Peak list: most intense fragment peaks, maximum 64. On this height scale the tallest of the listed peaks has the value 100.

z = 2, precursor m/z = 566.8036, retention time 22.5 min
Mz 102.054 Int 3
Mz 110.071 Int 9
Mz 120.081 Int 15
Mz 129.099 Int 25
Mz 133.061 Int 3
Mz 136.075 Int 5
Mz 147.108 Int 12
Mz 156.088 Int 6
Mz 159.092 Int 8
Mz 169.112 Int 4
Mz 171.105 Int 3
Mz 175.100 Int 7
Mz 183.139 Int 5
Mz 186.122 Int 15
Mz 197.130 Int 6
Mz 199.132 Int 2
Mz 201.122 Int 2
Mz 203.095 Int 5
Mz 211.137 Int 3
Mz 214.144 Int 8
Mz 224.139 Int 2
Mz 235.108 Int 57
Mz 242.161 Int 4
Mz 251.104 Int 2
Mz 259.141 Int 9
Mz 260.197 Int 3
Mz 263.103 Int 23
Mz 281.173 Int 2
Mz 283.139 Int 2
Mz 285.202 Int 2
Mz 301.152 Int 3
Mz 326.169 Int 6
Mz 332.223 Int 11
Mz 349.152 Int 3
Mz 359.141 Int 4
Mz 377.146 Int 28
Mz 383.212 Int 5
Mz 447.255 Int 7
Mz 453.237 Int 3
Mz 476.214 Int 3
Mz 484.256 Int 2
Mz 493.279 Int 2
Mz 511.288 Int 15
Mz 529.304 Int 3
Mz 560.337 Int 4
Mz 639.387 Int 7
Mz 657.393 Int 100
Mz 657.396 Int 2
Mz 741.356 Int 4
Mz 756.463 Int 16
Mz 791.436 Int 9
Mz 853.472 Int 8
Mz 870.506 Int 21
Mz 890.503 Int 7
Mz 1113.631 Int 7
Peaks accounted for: y4+ 447.26, y5+ 560.34, y6+ 657.39, y7+ 756.46, y8+ 870.51, b2+ 263.10, b3+ 377.15, b4+ 476.21, y6-H2O+ 639.39, y8-NH3+ 853.47, a2+ 235.11, a3+ 349.15, int. GK 186.12, int. VP 197.13, int. DGK 301.15, int. PLD 326.17, int. PLDGK 511.29, immonium F 120.08
Ranked matches:
* DFNVPLDGKK (very high)
Calculated monoisotopic mass: 1131.5924 Da | Share of listed intensity explained: 63% | Cleavages seen: 5 of 9 | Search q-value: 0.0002 | Specificity: one end was not made by the enzyme | Order not shown by the fragments: D1-F2, D7-K10

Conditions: The proteins had been digested by trypsin.